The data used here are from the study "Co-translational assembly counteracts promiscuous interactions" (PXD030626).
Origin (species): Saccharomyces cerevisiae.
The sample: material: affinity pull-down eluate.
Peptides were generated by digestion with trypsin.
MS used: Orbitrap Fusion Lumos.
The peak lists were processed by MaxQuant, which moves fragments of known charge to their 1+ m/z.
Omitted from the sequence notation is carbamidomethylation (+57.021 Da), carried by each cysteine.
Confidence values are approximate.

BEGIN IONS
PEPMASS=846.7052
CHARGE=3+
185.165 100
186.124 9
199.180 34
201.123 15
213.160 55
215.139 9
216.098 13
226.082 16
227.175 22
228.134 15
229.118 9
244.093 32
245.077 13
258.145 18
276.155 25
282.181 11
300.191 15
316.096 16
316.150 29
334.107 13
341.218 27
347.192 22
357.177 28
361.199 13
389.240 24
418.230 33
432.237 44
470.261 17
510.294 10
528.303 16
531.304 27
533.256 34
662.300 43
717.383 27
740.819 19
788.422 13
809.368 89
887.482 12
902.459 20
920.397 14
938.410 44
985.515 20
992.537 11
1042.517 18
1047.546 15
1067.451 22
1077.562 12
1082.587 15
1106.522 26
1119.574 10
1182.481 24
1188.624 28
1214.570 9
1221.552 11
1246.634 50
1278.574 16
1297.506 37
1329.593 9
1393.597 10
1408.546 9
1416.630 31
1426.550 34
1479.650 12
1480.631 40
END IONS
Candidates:
1) VISLDLNNNEEDDEEFEDAAEK - 0.99
Formula: C105H160N26O47 | Calculated monoisotopic mass: 2537.0929 Da | Precursor mass error: +0.3 ppm | Matched intensity: 53% | Backbone bonds with an ion: 14 of 21 | Protein: Protein KRI1 (KRI1, P42846) | Neutral mass: 2537.094 Da | Order not shown by the fragments: V1-I2, L4-D5, L6-E10, E21-K22
Fragment annotation:
m/z 276.155: y2
m/z 347.192: y3
m/z 418.230: y4
m/z 533.256: y5
m/z 662.300: y6
m/z 809.368: y7
m/z 938.410: y8
m/z 1067.451: y9
m/z 1182.481: y10
m/z 1297.506: y11
m/z 1426.550: y12
m/z 213.160: b2
m/z 300.191: b3
m/z 528.303: b5
m/z 258.145: y2-H2O
m/z 920.397: y8-H2O
m/z 1408.546: y12-H2O
m/z 282.181: b3-H2O
m/z 510.294: b5-H2O
m/z 185.165: a2
m/z 201.123: internal-IS
m/z 216.098: internal-NE-CO
m/z 226.082: internal-NE-H2O
m/z 228.134: internal-LN
m/z 229.118: internal-LD
m/z 244.093: internal-NE
m/z 245.077: internal-ED
m/z 316.150: internal-SLD